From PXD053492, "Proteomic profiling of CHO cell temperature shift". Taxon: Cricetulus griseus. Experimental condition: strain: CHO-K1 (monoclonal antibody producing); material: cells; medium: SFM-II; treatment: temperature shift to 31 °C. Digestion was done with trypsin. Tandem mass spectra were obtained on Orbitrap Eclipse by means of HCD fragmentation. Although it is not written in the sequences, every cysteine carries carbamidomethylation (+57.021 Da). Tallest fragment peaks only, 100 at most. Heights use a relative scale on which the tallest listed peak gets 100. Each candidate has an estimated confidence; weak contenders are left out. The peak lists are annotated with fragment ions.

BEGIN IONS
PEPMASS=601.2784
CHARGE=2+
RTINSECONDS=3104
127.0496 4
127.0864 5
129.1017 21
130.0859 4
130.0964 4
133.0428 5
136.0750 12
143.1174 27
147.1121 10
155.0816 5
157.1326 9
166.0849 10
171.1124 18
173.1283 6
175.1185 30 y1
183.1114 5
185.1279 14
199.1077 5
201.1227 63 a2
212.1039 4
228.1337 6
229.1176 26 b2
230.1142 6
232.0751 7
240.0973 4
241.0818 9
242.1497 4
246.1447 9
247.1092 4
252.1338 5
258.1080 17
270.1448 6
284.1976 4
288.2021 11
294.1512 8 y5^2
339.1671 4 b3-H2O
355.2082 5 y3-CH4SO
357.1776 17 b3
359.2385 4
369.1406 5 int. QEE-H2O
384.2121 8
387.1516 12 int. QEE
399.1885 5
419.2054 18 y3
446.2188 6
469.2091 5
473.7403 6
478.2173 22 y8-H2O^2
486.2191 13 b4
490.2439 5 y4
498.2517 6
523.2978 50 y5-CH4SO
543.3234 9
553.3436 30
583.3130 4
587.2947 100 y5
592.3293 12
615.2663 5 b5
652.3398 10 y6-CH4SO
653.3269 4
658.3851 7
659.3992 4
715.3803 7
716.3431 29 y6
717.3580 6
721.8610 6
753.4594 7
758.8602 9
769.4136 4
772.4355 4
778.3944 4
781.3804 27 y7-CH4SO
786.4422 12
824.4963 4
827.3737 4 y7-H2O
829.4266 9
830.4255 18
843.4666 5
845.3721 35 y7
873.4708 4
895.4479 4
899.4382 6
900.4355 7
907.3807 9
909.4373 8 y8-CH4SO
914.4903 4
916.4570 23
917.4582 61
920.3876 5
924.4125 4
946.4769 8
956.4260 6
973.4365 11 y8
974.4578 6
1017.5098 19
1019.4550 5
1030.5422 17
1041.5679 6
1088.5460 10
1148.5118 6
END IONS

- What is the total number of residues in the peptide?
  A total of 10 residues.

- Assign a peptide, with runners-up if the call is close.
  #1 DLQEEPAPM[Oxidation]R	99%

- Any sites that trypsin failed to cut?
  No, none.